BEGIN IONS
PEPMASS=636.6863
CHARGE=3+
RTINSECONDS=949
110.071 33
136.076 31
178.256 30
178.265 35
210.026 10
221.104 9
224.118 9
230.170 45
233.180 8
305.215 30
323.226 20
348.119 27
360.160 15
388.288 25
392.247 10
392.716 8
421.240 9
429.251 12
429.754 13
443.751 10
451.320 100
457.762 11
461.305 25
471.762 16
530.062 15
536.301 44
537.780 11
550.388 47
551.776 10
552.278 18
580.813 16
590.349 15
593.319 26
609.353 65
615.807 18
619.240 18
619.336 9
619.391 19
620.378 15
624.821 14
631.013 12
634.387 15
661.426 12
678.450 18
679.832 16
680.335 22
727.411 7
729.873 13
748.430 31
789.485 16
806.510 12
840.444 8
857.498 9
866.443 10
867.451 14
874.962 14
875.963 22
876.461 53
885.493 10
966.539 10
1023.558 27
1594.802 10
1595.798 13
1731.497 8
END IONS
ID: WK(tmtpro)EHGC(cam)QQVK(tmtpro)
Assignment confidence: 99%
Runners-up: n/a
Modified residues: a TMTpro tag on K2, carbamidomethylation on C6 and a TMTpro tag on K10
Molecular formula: C72[13C]14H136N20[15N]4O22S
Calculated mass: 1907.0333 Da
Precursor error: +2.0 ppm
Backbone bonds with an ion: 8 of 9
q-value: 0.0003
Precursor neutral mass: 1907.037 Da
Fragment annotation: imm H (110.071), cleaved tag (305.215), y1+ (451.320), b5++ (471.762), y2+ (550.388), b6++ (551.776), y7++ (580.813), b7++ (615.807), b2+ (619.391), parent-NH3+++ (631.013), y3-NH3+ (661.426), y3+ (678.450), b8++ (679.832), b8++ 13C (680.335), b3+ (748.430), y4-NH3+ (789.485), y4+ (806.510), a4+ (857.498), b4+ (885.493), y5+ (966.539), y6+ (1023.558)

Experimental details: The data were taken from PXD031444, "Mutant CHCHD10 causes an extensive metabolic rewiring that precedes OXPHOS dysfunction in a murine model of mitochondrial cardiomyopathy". Taxonomy: Mus musculus. Sample conditions: material: heart. The digest was prepared with trypsin. MS instrument: Orbitrap Fusion Lumos | fragmentation: HCD.